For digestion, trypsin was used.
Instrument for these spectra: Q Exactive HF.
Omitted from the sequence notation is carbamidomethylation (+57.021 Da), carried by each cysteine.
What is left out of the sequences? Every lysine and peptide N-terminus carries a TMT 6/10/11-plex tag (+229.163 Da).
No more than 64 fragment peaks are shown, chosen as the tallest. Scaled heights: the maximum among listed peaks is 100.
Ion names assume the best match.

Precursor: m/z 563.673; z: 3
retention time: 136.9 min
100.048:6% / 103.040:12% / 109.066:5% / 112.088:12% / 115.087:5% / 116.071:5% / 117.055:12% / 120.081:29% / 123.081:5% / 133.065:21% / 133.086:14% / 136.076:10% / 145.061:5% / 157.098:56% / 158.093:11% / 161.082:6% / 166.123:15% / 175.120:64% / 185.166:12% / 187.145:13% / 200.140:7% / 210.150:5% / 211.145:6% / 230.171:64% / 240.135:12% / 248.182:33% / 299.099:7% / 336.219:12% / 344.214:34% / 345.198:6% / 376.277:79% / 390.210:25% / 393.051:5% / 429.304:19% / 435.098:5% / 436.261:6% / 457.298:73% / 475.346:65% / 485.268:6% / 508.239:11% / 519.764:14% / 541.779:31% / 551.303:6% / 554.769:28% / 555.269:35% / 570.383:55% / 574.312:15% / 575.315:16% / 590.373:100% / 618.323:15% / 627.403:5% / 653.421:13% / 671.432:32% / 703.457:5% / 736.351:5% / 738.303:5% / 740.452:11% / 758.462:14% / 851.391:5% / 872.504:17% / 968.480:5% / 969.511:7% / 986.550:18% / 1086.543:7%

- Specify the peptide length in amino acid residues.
  It contains 11 residues.

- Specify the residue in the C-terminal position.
  Residue: lysine (K).

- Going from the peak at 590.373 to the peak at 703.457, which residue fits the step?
  Subtraction gives 113.084, which matches the residue mass of leucine or isoleucine (L/I) (113.084).

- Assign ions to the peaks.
  376.28 → y1
475.35 → y2
590.37 → y3
703.46 → y4
344.21 → b1
457.30 → b2
570.38 → b3
671.43 → b4
758.46 → b5
872.50 → b6
986.55 → b7
653.42 → b4-H2O
740.45 → b5-H2O
429.30 → a2
230.17 → whole tag

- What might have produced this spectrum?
  NILTSNNIDVK (0.99)